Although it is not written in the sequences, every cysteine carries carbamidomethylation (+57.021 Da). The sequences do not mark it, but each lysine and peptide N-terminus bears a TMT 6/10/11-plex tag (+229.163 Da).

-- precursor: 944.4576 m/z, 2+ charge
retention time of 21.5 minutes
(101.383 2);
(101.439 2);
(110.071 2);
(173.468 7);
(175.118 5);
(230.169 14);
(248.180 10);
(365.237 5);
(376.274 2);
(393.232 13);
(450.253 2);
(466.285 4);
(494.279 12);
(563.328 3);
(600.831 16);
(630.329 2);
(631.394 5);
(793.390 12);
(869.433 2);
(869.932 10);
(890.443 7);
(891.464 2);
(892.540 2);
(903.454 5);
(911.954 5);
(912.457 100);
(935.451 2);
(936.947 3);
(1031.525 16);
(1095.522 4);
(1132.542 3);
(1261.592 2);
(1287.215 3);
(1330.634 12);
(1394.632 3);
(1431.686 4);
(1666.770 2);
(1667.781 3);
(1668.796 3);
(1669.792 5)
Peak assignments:
175.118 → y1
230.169 → tag ion
365.237 → a1
393.232 → b1
466.285 → a2
494.279 → b2
563.328 → y4
793.390 → b5
891.464 → y7
912.457 → p-CH4SO(2+)
935.451 → p-H2O(2+)
1031.525 → y9-CH4SO
1095.522 → y9
1132.542 → b9-CH4SO
1261.592 → b10-CH4SO
1330.634 → y12-CH4SO
1394.632 → y12
1431.686 → y13-CH4SO
First choice: YTPSN[Deamidated]GM[Oxidation]QAEQFLR
Estimated confidence: medium, 80%
Also possible: another sequence or form, very low, 20%

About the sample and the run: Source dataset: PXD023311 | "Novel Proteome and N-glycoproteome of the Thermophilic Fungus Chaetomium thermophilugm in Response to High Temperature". Sample species: Thermochaetoides thermophila. Conditions of this sample: strain: CGMCC 3.17990; material: mycelium; medium: CCM medium; time: 3 days growth; temperature: 30, 50 and 55 °C mixed in one TMT set; fraction: 14. Proteins were subjected to digestion with trypsin. The instrument was Q Exactive Plus, and the fragmentation method was HCD.